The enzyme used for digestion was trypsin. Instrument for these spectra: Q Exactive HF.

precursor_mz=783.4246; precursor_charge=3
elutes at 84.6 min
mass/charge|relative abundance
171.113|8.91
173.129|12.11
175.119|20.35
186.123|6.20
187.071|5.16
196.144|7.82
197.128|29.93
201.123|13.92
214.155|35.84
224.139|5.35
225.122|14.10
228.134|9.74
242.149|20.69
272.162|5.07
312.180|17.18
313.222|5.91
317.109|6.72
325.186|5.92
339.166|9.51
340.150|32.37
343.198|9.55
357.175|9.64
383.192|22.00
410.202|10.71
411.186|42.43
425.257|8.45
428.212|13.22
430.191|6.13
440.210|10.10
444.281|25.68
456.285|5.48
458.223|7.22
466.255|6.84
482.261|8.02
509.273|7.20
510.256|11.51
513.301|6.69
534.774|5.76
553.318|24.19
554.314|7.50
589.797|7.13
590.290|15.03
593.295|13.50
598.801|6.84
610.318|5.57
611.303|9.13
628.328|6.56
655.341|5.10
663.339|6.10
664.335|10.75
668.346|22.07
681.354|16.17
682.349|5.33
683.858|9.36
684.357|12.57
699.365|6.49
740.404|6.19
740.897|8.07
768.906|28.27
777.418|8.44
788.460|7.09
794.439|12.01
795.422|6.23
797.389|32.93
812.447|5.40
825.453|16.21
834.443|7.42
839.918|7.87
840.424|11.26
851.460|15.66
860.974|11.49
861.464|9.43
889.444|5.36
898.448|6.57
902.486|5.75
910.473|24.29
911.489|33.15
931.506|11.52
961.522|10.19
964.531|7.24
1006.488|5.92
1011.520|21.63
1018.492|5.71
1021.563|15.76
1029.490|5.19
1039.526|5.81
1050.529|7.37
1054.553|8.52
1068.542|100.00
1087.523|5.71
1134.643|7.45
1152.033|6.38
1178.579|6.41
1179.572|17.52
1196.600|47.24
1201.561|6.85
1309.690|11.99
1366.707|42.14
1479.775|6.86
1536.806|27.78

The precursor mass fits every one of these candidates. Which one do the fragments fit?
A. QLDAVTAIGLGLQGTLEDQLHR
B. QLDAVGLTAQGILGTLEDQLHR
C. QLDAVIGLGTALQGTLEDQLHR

A. Matched ions (b and y): 29 for A, 17 for B and 18 for C.

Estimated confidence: high
Labelled peaks: y9 (1068.54) | y10 (1196.60) | b4-NH3 (411.19) | y12 (1366.71) | a2 (214.16) | y17++ (911.49) | y6 (797.39) | b3-NH3 (340.15) | y14++ (768.91) | y14 (1536.81) | y7 (910.47) | y4 (553.32) | y5 (668.35) | y8 (1011.52) | b2 (242.15) | y1 (175.12) | y10-NH3 (1179.57) | y2 (312.18) | y15++ (825.45) | b7-H2O (681.35) | b11-H2O (1021.56) | b9-H2O (851.46) | y10-NH3++ (590.29) | b2-NH3 (225.12) | internal VT (201.12) | b4 (428.21) | y12++ 13C (684.36) | internal VT-CO (173.13) | b8-H2O (794.44) | y11 (1309.69) | b5-NH3 (510.26) | y16++ (860.97) | b4-H2O (410.20) | internal GLG (228.13) | b3 (357.18) | internal AVTA (343.20) | b3-H2O (339.17) | y12++ (683.86) | b6-NH3 (611.30) | internal AV (171.11) | y3 (425.26) | parent-H2O+++ (777.42) | b12-H2O (1134.64) | y9-H2O (1050.53) | b10-H2O (964.53) | b5-H2O (509.27) | y10-H2O++ (589.80) | y13 (1479.78) | y10++ (598.80) | b6 (628.33) | b7 (699.37) | y10-H2O (1178.58) | b8-NH3 (795.42) | y13++ (740.40) | y9++ (534.77) | y17-H2O++ (902.49) | b6-H2O (610.32) | b8 (812.45) | b2-H2O (224.14) | b7-NH3 (682.35) | internal DA (187.07) | y11++ (655.34) | internal AVT (272.16)